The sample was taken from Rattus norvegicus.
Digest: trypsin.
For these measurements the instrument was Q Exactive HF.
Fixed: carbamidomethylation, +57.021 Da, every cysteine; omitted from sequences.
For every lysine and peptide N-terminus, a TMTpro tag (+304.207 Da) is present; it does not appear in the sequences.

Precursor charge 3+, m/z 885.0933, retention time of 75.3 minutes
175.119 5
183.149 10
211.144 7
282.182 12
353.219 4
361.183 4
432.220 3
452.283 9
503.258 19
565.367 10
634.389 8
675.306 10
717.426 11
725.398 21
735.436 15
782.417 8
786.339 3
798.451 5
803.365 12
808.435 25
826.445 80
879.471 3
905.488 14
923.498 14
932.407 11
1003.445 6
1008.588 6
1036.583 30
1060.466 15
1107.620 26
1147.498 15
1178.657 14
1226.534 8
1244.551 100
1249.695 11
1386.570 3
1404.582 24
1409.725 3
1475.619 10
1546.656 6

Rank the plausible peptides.
FLCTPLAAACPSGAEQGDAAGER
Match probability: 99%

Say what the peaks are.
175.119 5 [y1]
183.149 10 [int(PL-28)]
211.144 7 [int(PL)]
282.182 12 [int(PLA)]
353.219 4 [int(PLAA)]
361.183 4 [y3]
432.220 3 [y4]
452.283 9 [b1]
503.258 19 [y5]
565.367 10 [b2]
634.389 8 [?]
675.306 10 [y7]
717.426 11 [?]
725.398 21 [b3]
735.436 15 [?]
782.417 8 [?]
786.339 3 [y8-17]
798.451 5 [a4]
803.365 12 [y8]
808.435 25 [b4-18]
826.445 80 [b4]
879.471 3 [?]
905.488 14 [b5-18]
923.498 14 [b5]
932.407 11 [y9]
1003.445 6 [y10]
1008.588 6 [a6]
1036.583 30 [b6]
1060.466 15 [y11]
1107.620 26 [b7]
1147.498 15 [y12]
1178.657 14 [b8]
1226.534 8 [y13-18]
1244.551 100 [y13]
1249.695 11 [b9]
1386.570 3 [y14-18]
1404.582 24 [y14]
1409.725 3 [b10]
1475.619 10 [y15]
1546.656 6 [y16]

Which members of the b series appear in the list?
b1, b2, b3, b4, b5, b6, b7, b8, b9 and b10.

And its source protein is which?
Neuronal pentraxin receptor (Nptxr, O35764), residues 93 to 115.

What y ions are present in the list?
y1, y3, y4, y5, y7, y8, y9, y10, y11, y12, y13, y14, y15 and y16.

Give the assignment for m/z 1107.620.
The m/z 1107.620 peak is b7, meaning the first 7 residues (FLCTPLA), charge 1+.